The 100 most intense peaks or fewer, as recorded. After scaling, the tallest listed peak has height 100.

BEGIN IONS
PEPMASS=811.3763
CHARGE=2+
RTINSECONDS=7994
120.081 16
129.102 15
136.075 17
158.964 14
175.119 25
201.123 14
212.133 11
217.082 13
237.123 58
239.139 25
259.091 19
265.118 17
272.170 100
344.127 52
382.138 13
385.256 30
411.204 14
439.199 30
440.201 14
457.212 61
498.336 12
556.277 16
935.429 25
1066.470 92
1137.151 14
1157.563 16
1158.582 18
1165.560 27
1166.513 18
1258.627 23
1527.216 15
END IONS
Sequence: C(pyrocam)LSLVMDDETEAKK
Confidence: 40%
Observed mass: 1620.738 Da
Peaks accounted for: y9 (1066.470), b4 (457.212), b3 (344.127), b4-H2O (439.199), y8 (935.429), b5 (556.277), y1-H2O (129.102), b4-H2O isotope (440.201)

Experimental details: The biological material was derived from Mus musculus. Sample conditions: material: whole brain lysate immunoprecipitate; treatment: control IgG IP; extract: gel plug in-gel tryptic digest. Protein digestion was performed with trypsin. Tandem mass spectra were obtained on Q Exactive Plus by means of HCD fragmentation.